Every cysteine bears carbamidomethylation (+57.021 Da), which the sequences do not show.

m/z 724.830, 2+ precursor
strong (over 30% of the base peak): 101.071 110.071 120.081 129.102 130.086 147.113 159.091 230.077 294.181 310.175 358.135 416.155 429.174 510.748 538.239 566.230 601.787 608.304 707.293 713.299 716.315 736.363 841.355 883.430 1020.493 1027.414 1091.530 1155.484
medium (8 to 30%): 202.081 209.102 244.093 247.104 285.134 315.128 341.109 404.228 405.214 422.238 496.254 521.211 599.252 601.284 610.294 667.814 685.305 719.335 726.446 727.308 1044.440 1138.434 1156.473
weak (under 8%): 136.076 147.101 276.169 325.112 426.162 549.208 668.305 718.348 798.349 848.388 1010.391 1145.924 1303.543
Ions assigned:
- y1, 147.113
- y2, 294.181
- y3, 422.238
- y5, 608.304
- y6, 736.363
- y7, 883.430
- y8, 1020.493
- y8²⁺, 510.748
- y9, 1091.530
- y10²⁺, 610.294
- y11²⁺, 667.814
- b2, 230.077
- b3, 358.135
- b4, 429.174
- b5, 566.230
- b6, 713.299
- b7, 841.355
- b9, 1027.414
- b10, 1155.484
- y1-H2O, 129.102
- y1-NH3, 130.086
- y2-H2O, 276.169
- y3-H2O, 404.228
- y3-NH3, 405.214
- y6-H2O, 718.348
- y6-NH3, 719.335
- y10-H2O²⁺, 601.284
- y10-NH3²⁺, 601.787
- b3-NH3, 341.109
- b5-NH3, 549.208
- b9-NH3, 1010.391
- a2, 202.081
- a5, 538.239
- a6, 685.305
- precursor-NH3²⁺, 716.315
- int AH, 209.102
- int DQ, 244.093
- int HF, 285.134
- int DQA, 315.128
- imm Q, 101.071
- imm H, 110.071
- imm F, 120.081
First choice: NDQAHFQGEQFK
Conf.: 99%
PTMs: none | Formula: C63H89N19O21 | Calculated monoisotopic mass: 1447.6480 Da | Explained intensity: 81% | Bonds covered: 10 of 11 | Protein's organism: Bacillus amyloliquefaciens | Neutral mass: 1447.645 Da | Residues whose order the peaks leave open: G8-E9

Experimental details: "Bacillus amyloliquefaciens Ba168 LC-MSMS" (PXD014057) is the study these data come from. The sample material stems from Bacillus amyloliquefaciens. Experimental condition: strain: Ba168 (CGMCC 6462); material: culture supernatant proteins; medium: inorganic nitrogen medium (glucose, ammonium sulfate); time: 72 h; extract: ammonium sulfate precipitate, tryptic digest. The protein sample was treated with trypsin for digestion. MS instrument: Q Exactive.